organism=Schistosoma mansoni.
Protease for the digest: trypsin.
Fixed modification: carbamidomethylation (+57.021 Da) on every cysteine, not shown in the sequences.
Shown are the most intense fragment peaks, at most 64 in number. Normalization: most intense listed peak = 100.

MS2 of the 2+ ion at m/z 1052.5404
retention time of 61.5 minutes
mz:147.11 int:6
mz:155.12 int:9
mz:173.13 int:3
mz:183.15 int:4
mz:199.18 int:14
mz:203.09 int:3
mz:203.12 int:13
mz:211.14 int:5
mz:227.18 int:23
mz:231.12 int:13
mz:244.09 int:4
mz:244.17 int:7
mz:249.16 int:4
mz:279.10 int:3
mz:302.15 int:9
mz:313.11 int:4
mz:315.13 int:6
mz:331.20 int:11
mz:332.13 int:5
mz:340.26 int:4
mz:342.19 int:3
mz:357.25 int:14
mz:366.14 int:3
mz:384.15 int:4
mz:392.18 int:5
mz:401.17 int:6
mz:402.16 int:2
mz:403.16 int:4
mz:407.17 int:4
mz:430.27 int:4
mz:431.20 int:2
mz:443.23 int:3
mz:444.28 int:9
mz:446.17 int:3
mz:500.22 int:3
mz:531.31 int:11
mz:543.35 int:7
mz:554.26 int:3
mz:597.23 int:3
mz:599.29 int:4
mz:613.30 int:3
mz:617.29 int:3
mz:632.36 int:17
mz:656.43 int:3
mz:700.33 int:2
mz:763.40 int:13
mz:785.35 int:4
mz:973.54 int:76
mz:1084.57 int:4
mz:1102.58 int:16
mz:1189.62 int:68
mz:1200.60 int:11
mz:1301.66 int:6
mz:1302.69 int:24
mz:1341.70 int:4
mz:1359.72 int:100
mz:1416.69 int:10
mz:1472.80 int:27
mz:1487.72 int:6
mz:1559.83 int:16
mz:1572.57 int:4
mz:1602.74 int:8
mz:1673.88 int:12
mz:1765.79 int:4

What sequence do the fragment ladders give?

Precursor (2+) at m/z 1052.5404: neutral mass 2103.066 Da.

The y ladder begins at 19.018 (water plus a proton) and is read from the C-terminus:
y1 147.11: +128.09 = K
y3 357.25: +210.14 = a mass that would fit L/I + P
y4 444.28: +87.03 = S
y5 531.31: +87.03 = S
y6 632.36: +101.05 = T
y7 763.40: +131.04 = M
y9 973.54: +210.14 = a mass that would fit L/I + P
y10 1102.58: +129.04 = E
y11 1189.62: +87.04 = S
y12 1302.69: +113.07 = L/I
y13 1359.72: +57.03 = G
y14 1472.80: +113.08 = L/I
y15 1559.83: +87.03 = S
y16 1673.88: +114.05 = N
From the end of the y ladder to the whole peptide (MH+): 430.19 = a gap, not read here

Start at 1.007 (a proton) and follow the b series from the N-terminus:
b2 231.12: +230.11 = a mass that would fit M + V
b3 302.15: +71.03 = A
b4 431.20: +129.05 = E

Partial sequence: (230.11 Da)AENSLGLSE(210.14 Da)MTSS(210.14 Da)K. Mass does not tell L from I, so L stands for either.

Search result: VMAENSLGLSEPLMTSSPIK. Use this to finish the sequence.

VM accounts for the 230.11 gap (calc. 230.109).
PL accounts for the 210.14 gap (calc. 210.137).
PI accounts for the 210.14 gap (calc. 210.137).
The peptide's calculated mass is 2103.059 Da.

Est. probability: 0.99
Marked peaks: 147.11 y(1), 357.25 y(3), 444.28 y(4), 531.31 y(5), 632.36 y(6), 763.40 y(7), 973.54 y(9), 1102.58 y(10), 1189.62 y(11), 1302.69 y(12), 1359.72 y(13), 1472.80 y(14), 1559.83 y(15), 1673.88 y(16), 231.12 b(2), 302.15 b(3), 431.20 b(4), 1084.57 y(10)-H2O, 1341.70 y(13)-H2O, 785.35 b(8)-NH3, 203.12 a(2), 183.15 internal-PL-CO, 203.09 internal-MA, 211.14 internal-PL, 244.09 internal-EN, 315.13 internal-AEN, 332.13 internal-MAE, 342.19 internal-PLM, 402.16 internal-AENS, 443.23 internal-PLMT, 446.17 internal-MAEN, 617.29 internal-PLMTSS